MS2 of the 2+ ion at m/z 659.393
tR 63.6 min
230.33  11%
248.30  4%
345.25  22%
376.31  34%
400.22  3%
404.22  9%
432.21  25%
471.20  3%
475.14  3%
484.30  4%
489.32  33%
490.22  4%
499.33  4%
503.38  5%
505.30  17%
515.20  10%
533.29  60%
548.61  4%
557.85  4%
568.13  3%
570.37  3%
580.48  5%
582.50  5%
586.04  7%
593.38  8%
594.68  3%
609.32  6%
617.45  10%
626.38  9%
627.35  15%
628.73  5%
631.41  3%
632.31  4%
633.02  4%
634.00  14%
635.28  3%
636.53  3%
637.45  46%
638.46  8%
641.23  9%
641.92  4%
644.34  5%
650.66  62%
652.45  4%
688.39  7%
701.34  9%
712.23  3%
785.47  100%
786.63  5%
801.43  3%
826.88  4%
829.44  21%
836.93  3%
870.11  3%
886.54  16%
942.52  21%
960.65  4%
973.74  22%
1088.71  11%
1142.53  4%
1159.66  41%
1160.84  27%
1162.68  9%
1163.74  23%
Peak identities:
376.31,y1
489.32,y2
617.45,y3
688.39,y4
785.47,y5
886.54,y6
973.74,y7
345.25,b1
432.21,b2
533.29,b3
701.34,b5
829.44,b6
942.52,b7
515.20,b3-H2O
404.22,a2
505.30,a3
801.43,a6
650.66,precursor-H2O^2
490.22,y2 M+1
786.63,y5 M+1
Likeliest peptide: (tmt)-DSTPAQLK(tmt) (high)
PTMs: a TMT 6/10/11-plex tag on the N-terminus and a TMT 6/10/11-plex tag on K8
Elemental formula: C52[13C]8H102N12[15N]2O18
Backbone bonds with an ion: 7 of 7
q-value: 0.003
Measured neutral mass: 1316.771 Da
Order taken from the database: none

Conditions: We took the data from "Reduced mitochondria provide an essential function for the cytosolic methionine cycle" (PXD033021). The sample material stems from Paratrimastix pyriformis. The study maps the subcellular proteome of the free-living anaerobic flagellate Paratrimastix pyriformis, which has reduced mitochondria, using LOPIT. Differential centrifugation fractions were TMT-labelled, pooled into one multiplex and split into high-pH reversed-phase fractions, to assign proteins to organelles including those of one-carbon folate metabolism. Recorded for this sample: material: cells; tmt channels: differential centrifugation subcellular fractions (LOPIT). Peptides were produced with trypsin as the protease. Precursors were fragmented using CID; instrument: Orbitrap Fusion. Fragment tolerance: 0.5 m/z.